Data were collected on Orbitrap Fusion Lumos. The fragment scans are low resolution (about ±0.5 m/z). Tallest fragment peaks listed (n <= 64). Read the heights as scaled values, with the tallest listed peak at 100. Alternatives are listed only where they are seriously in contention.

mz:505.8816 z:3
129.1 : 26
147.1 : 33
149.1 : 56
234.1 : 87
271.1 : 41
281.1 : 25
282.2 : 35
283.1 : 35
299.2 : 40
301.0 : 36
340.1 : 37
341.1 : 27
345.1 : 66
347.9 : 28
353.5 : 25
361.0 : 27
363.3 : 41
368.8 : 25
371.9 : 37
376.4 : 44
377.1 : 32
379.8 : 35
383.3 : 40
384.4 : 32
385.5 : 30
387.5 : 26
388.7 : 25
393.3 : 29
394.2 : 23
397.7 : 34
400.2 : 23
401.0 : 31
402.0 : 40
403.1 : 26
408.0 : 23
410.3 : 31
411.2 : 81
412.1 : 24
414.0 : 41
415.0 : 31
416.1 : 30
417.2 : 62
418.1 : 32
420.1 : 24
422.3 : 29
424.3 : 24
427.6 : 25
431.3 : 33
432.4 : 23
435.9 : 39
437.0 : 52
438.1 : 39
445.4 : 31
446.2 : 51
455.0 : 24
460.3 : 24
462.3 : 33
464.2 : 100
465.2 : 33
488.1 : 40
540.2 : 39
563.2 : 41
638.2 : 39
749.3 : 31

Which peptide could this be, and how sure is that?
NRS[Phospho]AEEGEVTESK
Assignment confidence: 0.99

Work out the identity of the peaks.
y1-H2O = 129.1, y1 = 147.1, y2 = 234.1, b2 = 271.1, b3-H3PO4 = 340.1, y3 = 363.3, b3-H2O = 420.1, y4 = 464.2, y4 isotope = 465.2, b5-H3PO4 or y10++ = 540.2, y5 = 563.2, b5 = 638.2, y7 = 749.3

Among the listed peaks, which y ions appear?
y1, y2, y3, y4, y5 and y7.

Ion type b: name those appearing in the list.
b2 and b5.